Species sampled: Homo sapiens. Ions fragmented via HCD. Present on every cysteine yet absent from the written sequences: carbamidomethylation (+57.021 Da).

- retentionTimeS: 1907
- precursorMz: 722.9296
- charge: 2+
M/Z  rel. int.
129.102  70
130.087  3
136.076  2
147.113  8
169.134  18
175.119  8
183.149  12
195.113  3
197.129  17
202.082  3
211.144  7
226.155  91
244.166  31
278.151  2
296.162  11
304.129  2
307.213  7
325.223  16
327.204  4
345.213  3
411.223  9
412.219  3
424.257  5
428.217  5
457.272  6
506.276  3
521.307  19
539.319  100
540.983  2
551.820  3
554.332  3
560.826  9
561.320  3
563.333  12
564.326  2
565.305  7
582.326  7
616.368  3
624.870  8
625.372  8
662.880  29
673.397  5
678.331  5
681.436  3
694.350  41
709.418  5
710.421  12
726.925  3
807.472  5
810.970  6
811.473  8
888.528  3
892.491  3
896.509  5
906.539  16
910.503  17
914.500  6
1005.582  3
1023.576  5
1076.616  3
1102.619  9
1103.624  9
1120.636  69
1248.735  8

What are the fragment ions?
- 129.102: y1-H2O
- 130.087: y1-NH3
- 147.113: y1
- 169.134: a2
- 183.149: int. PI-CO
- 195.113: int. PP
- 197.129: b2
- 202.082: int. SN
- 211.144: int. PI
- 226.155: y2-H2O
- 244.166: y2
- 278.151: int. PPT-H2O
- 296.162: int. PPT
- 307.213: b3-H2O
- 325.223: b3
- 327.204: y3-H2O
- 345.213: y3
- 412.219: int. PISN
- 424.257: y4-H2O
- 521.307: y5-H2O
- 539.319: y5
- 551.820: y11-H2O 2+
- 560.826: y11 2+
- 582.326: int. PISNGL
- 624.870: y12 2+
- 625.372: y12 2+ 13C
- 673.397: y13 2+
- 709.418: y7
- 888.528: b9-H2O
- 892.491: y9-H2O
- 906.539: b9
- 910.503: y9
- 1005.582: y10-H2O
- 1023.576: y10
- 1102.619: y11-H2O
- 1103.624: y11-H2O 13C
- 1120.636: y11
- 1248.735: y12

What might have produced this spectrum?
VPKPISNGLPPTPK
Certainty: almost certain, 99%